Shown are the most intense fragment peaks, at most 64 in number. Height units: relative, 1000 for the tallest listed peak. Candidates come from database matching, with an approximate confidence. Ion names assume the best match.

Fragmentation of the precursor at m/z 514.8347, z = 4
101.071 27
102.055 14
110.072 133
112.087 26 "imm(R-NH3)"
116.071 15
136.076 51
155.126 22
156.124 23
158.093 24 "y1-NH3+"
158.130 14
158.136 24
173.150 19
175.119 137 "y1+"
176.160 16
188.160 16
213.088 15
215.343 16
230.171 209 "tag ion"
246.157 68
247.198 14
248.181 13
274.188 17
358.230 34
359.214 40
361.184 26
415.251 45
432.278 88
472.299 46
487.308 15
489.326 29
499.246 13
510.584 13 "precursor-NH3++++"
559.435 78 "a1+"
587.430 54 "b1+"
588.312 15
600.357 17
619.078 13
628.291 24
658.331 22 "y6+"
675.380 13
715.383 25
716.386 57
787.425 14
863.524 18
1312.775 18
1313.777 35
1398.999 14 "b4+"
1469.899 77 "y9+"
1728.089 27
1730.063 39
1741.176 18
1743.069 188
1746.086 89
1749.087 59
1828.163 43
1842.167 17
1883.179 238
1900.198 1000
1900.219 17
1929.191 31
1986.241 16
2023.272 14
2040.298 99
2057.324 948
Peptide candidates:
- [TMT6plex]-K[TMT6plex]PK[TMT6plex]K[TMT6plex]PNSANR [90%]
Elemental formula: C80[13C]16H166N22[15N]4O22
Monoisotopic mass: 2055.3088 Da
Bonds covered: 3 of 9
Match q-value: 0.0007
From protein: Small ribosomal subunit protein uS12m (MRPS12, O15235)
Protein positions: 69-78
Taxon: Homo sapiens
Residues the ladder does not order: P2-K4, P5-N9

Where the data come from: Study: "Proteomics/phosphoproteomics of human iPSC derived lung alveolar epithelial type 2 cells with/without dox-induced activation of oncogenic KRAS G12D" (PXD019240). Taxonomy: Homo sapiens. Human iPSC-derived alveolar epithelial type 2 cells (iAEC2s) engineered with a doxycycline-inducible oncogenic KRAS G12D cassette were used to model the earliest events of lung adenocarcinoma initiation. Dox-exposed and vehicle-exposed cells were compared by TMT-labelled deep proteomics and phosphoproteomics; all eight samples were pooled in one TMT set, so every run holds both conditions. Enzymatic digestion was performed using trypsin. For these measurements the instrument was Q Exactive HF-X. Note that fragments of known charge are reported as if singly charged.